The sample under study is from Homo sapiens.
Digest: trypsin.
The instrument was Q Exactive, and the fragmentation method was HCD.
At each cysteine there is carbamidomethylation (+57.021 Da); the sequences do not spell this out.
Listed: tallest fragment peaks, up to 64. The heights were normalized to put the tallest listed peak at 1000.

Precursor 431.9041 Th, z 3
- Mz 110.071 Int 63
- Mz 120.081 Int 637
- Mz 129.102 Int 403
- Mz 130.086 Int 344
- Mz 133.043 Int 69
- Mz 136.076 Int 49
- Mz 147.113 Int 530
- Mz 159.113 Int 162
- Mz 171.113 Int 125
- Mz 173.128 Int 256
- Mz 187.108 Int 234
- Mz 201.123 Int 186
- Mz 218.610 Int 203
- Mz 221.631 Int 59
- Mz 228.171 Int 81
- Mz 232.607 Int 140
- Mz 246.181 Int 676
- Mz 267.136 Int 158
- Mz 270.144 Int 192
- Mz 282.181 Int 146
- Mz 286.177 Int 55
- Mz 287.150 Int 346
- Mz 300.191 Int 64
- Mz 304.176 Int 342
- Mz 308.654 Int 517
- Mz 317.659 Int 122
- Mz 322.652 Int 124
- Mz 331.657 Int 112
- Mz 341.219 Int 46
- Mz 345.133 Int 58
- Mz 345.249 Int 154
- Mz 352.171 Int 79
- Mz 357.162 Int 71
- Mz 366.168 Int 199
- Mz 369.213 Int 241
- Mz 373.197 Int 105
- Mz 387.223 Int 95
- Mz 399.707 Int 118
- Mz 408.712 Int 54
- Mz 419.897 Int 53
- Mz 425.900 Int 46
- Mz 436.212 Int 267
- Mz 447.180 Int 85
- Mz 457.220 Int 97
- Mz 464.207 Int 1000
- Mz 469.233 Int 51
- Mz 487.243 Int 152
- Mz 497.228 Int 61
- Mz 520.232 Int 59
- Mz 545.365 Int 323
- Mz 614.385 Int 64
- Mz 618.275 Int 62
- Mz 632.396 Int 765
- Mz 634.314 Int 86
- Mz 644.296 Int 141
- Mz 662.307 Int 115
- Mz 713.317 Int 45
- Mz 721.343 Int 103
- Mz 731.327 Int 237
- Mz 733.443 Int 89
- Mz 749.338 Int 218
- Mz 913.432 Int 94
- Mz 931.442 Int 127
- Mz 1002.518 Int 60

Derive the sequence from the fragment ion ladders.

A precursor at m/z 431.9041 with charge 3+ means a neutral mass of 1292.690 Da.

y ions in order from the C-terminus, measured from water plus a proton (19.018):
y1 147.113: +128.095 = K
y2 246.181: +99.068 = V
y3 345.249: +99.068 = V
y5 545.365: +200.116 = perhaps L/I + S, or T + V (order unknown)
y6 632.396: +87.031 = S
y7 733.443: +101.047 = T
Gap from the last y ion to MH+: 560.25 = a gap (residues unknown)

Stepping through the b ions from the N-terminus, beginning from a proton (1.007):
b2 304.176: +303.169 = perhaps F + R (order unknown)
b3 464.207: +160.031 = C(+57.02)
b5 662.307: +198.100 = perhaps P + T (order unknown)
b6 749.338: +87.031 = S

The complement of y 733.443 lies 97.06 from b 464.207: P

The steps fix (303.169 Da)CPTS(200.116 Da)VVK, where a mass stands for residues that they leave open.

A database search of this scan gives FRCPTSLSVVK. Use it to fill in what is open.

FR accounts for the 303.169 gap (calc. 303.170).
LS accounts for the 200.116 gap (calc. 200.116).
The peptide's calculated mass is 1292.691 Da.

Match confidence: 0.99
Peak identities: immonium F (120.081) | y1-18 (129.102) | y1-17 (130.086) | immonium C(cam) (133.043) | y1 (147.113) | int SV-28 (159.113) | y3^2 (173.128) | int SV (187.108) | int SL (201.123) | y2-18 (228.171) | b3^2 (232.607) | y2 (246.181) | int LSV-18 (282.181) | int SVV (286.177) | b2-17 (287.150) | int LSV (300.191) | b2 (304.176) | b5-18^2 (322.652) | b5^2 (331.657) | y3 (345.249) | b6-18^2 (366.168) | int SLSV (387.223) | prec-18^3 (425.900) | a3 (436.212) | b3-17 (447.180) | b3 (464.207) | y5 (545.365) | y6-18 (614.385) | y6 (632.396) | a5 (634.314) | b5-18 (644.296) | b5 (662.307) | a6 (721.343) | b6-18 (731.327) | y7 (733.443) | b6 (749.338) | b8-18 (931.442)